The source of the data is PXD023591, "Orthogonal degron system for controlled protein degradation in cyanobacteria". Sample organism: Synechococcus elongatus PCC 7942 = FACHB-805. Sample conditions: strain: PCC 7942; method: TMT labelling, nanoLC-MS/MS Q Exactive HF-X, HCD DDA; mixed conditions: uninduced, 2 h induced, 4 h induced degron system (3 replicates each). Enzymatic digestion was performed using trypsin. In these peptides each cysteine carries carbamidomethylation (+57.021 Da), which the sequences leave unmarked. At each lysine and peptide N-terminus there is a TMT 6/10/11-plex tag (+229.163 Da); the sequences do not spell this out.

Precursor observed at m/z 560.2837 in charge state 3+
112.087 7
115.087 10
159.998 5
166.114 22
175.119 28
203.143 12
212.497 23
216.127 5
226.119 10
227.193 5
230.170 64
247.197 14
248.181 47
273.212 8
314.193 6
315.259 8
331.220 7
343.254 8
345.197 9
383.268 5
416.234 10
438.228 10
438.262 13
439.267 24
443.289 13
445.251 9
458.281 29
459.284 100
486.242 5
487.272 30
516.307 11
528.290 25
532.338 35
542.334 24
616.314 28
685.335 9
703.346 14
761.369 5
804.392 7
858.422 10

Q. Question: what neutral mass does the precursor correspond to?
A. 1677.829 Da [(m/z − 1.00728) × 3].

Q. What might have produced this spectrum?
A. DAAESTPQFGDRR
ID confidence: 99%

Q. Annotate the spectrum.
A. imm. R-NH3 112.087, y2²⁺ 166.114, y1 175.119, int PQ 226.119, intact tag 230.170, y2-NH3 314.193, y2 331.220, b1 345.197, b2 416.234, y7²⁺ 438.228, y4-NH3 486.242, b3 487.272, b4 616.314, b5-H2O 685.335, b5 703.346, y6-NH3 761.369, b6 804.392, y7-NH3 858.422

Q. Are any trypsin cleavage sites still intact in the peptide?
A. Total missed: 1 (after R12).

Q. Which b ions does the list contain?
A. b1, b2, b3, b4, b5 and b6.

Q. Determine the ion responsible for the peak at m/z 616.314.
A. It is b4 at m/z 616.314: the first 4 residues (DAAE), charge 1+.

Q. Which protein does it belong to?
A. Delta-aminolevulinic acid dehydratase (hemB, P43087), residues 209 to 221.